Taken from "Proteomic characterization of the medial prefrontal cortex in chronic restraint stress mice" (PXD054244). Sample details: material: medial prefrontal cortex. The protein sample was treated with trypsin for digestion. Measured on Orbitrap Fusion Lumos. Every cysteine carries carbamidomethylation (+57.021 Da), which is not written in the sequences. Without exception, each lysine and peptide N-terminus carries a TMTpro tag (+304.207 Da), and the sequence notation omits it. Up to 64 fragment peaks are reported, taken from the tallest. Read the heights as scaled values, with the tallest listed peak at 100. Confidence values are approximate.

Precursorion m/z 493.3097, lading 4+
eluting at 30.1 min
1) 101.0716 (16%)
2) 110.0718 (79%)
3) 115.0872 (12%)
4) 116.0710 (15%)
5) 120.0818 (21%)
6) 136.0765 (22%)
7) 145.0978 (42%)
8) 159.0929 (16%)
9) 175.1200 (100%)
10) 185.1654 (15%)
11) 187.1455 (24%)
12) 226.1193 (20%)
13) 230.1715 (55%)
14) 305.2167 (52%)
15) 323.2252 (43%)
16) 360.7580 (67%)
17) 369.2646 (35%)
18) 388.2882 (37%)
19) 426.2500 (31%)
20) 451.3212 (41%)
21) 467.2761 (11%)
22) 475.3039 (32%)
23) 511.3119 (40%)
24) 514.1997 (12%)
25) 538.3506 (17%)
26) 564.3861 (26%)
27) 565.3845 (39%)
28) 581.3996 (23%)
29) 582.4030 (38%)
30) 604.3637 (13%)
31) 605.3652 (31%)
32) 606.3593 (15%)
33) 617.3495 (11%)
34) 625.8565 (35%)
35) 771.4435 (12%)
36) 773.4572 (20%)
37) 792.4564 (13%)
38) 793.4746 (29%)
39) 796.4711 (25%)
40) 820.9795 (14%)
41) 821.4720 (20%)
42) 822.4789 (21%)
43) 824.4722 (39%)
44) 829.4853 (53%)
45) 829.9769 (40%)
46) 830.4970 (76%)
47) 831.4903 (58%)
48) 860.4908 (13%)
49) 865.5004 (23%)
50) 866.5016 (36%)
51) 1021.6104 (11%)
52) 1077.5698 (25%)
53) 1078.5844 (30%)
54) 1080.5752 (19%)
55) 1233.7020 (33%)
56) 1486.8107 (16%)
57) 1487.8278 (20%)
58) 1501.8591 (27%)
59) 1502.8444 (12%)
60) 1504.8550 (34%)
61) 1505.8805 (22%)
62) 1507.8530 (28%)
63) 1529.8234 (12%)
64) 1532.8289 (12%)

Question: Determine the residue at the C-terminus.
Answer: R (arginine).

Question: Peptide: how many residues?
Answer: A total of 8 residues.

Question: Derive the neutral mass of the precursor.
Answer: Neutral mass = 4 × (m/z − 1.00728) = 1969.210 Da.

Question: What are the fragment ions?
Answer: y1 (175.1200) | y3++ (360.7580) | intact tag (305.2167) | y5++ (511.3119) | b5++ (625.8565) | b1++ (369.2646) | y7 (1233.7020) | b3++ (475.3039) | immonium W (159.0929) | PDWD internal (514.1997) | y5 (1021.6104) | y7++ (617.3495)

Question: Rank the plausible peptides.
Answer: KPDWDLKR
Confidence: 85%

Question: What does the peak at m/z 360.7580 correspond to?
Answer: m/z 360.7580: y3++, the last 3 residues (LKR), charge 2+.

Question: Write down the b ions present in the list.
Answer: b1, b3 and b5.